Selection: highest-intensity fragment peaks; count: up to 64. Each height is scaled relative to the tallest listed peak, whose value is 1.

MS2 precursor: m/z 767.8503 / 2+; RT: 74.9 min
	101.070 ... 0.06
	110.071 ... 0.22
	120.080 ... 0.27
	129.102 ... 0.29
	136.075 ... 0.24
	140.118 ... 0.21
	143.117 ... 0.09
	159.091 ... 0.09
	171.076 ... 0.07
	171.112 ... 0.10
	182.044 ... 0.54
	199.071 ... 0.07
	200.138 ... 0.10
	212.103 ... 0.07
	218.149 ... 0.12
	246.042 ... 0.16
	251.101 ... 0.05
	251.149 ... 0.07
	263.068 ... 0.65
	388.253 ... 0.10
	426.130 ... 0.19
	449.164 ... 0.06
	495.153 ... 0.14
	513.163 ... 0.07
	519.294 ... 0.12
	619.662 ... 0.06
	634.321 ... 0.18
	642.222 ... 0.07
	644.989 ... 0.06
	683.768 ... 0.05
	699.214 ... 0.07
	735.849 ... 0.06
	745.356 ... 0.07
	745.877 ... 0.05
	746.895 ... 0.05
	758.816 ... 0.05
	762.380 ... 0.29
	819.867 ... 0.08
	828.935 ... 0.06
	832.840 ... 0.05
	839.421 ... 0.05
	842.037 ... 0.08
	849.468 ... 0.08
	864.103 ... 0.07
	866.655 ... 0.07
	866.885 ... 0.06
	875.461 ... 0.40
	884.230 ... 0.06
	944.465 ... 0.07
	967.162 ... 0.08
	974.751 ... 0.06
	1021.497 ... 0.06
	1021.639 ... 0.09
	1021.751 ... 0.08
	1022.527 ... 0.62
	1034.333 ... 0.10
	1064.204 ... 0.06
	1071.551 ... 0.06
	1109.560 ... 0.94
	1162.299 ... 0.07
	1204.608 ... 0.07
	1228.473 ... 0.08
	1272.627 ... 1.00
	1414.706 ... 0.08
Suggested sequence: DM(ox)YSFLQDMGLKA 99%
Mods: oxidation on M2
Molecular formula: C67H103N15O22S2
Theoretical neutral mass: 1533.6844 Da
Explained intensity: 62%
Protein: Alpha-2-macroglobulin (A2M, Q7SIH1)
Measured neutral mass: 1533.686 Da
Order not shown by the fragments: D1-M2, G10-L11, K12-A13
Explained peaks: Imm-Q (101.070); Imm-F (120.080); Imm-Y (136.075); int(GL-CO) (143.117); int(GL) (171.112); b2-CH4SO (199.071); y2-H2O (200.138); y2 (218.149); int(YS) (251.101); b2 (263.068); y4 (388.253); b3 (426.130); b4-CH4SO (449.164); b4-H2O (495.153); b4 (513.163); y5 (519.294); y6 (634.321); b5-H2O (642.222); precursor-CH4SO++ (735.849); y7-NH3 (745.356); y7 (762.380); y8 (875.461); y9 (1022.527); y10 (1109.560); y11 (1272.627)

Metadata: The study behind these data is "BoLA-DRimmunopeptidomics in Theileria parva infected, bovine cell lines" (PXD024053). Species of origin: Bos taurus. Cell lysis, BoLA-I depletion then BoLA-DR immunoaffinity capture (ILA-21), acid elution, RP-HPLC fractionation with odd/even pooling; nanoLC-MS/MS on PepMap C18, HCD top20 on Orbitrap Fusion Lumos or Q Exactive HF-X. Take into account that no protease digestion was applied to these peptides.